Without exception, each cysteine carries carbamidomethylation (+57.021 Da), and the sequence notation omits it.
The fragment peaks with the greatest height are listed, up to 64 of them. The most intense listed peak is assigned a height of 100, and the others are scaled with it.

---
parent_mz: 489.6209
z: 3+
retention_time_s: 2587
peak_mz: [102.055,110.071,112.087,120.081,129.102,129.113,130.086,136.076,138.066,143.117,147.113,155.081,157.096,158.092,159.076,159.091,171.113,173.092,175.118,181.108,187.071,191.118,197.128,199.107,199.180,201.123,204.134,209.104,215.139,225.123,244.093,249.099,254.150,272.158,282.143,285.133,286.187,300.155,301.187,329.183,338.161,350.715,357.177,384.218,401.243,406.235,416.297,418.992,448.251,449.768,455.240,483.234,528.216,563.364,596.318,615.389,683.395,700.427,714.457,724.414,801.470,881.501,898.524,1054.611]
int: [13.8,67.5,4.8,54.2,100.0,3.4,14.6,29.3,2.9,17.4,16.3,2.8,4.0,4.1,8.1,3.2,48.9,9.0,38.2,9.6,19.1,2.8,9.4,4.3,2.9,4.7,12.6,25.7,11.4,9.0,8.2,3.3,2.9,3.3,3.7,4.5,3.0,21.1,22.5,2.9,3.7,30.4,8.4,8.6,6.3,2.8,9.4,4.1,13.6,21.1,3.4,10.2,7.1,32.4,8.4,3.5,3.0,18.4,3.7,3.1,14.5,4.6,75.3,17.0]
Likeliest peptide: LGEIGVPTHFIKR - 99%
Calculated mass: 1465.8405 Da
Intensity explained: 74%
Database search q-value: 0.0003
Protein match: Phosphoribosylaminoimidazole-succinocarboxamide synthase (purC, A0A1I7N3K6)
Location: 61-73
Explained peaks:
175.12 y1
416.30 y3
563.36 y4
700.43 y5
350.72 y5^2
801.47 y6
401.24 y6^2
898.52 y7
449.77 y7^2
1054.61 y9
171.11 b2
300.16 b3
158.09 y1-17
286.19 y2-17
683.40 y5-17
881.50 y7-17
282.14 b3-18
143.12 a2
272.16 a3
129.10 int GV-28
157.10 int GV
159.08 int GE-28
187.07 int GE
197.13 int VP
199.11 int PT
254.15 int GVP
285.13 int HF
357.18 int GEIG
483.23 int PTHF
596.32 int PTHFI
724.41 int PTHFIK
102.06 E immonium
110.07 H immonium
112.09 R-17 immonium
120.08 F immonium
129.11 R immonium

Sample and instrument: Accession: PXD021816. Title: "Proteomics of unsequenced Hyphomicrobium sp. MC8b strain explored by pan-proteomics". The origin of the sample is Hyphomicrobium sp. MC8b. Sample details: strain: MC8b; material: cells; medium: mineral minimal medium; time: exponential phase; genome: PRJEB40967. The digesting enzyme was trypsin. Mass spectrometer: Q Exactive HF.